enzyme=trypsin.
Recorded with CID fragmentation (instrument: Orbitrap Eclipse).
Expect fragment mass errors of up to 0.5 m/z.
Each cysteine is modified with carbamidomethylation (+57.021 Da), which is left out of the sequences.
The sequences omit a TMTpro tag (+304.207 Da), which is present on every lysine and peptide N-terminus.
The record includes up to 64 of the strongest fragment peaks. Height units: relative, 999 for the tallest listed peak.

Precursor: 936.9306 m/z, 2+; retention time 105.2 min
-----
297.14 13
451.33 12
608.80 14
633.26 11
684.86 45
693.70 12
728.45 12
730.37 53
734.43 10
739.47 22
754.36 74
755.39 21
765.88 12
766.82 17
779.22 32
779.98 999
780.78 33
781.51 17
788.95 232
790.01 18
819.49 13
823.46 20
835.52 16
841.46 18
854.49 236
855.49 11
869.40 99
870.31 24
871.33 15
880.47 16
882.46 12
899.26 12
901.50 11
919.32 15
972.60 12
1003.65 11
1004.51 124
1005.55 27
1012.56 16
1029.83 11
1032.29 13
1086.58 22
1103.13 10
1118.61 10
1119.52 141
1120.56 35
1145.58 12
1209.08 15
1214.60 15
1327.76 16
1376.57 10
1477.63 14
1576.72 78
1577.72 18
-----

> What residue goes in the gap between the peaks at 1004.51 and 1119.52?
The step is 115.01; aspartate (D) has residue mass 115.03 and matches it.

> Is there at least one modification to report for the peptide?
Negative.

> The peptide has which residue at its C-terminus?
Phenylalanine (F)

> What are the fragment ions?
297.14 = y2, 754.36 = y6, 755.39 = y6 isotope, 869.40 = y7, 870.31 = y7 isotope, 1004.51 = b5, 1005.55 = b5 isotope, 1119.52 = b6, 1120.56 = b6 isotope, 1477.63 = b9, 1576.72 = b10, 1577.72 = b10 isotope

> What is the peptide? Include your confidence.
1. MYELYDPCTVMF (confidence 99%)

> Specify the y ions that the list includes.
y2, y6 and y7.